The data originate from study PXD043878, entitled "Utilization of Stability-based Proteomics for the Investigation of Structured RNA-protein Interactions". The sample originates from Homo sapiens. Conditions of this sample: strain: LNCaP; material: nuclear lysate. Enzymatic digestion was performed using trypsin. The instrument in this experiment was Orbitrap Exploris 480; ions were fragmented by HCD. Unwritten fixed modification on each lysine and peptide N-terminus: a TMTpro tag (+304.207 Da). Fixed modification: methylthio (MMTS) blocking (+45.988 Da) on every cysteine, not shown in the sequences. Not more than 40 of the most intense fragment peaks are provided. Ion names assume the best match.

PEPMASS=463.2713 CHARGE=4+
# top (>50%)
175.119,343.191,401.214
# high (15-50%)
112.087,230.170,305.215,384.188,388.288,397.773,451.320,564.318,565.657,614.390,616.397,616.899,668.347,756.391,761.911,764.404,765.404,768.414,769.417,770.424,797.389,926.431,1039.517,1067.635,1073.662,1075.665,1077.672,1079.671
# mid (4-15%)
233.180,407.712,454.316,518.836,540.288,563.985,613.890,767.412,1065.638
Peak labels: y1 +R 175.119; y3 +PE 401.214; y5++ +QR 343.191; y6++ +E 407.712; b2++ +GK 397.773; b3++ +L 454.316; b4++ +E 518.836; y3-NH3 384.188; y4-NH3 540.288; y5-NH3 668.347; y6-NH3 797.389; y7-NH3 926.431; y8-NH3 1039.517; imm. R-NH3 112.087; intact tag 305.215
Best hit: GKLEEQRPER - almost certain, 99%
Theoretical neutral mass: 1849.0667 Da
Share of listed intensity explained: 50%
Backbone bonds with an ion: 6 of 9
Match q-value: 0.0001
Species: Homo sapiens
Observed mass: 1849.056 Da
Stretches of unproven order: G1-K2, Q6-R7, P8-E9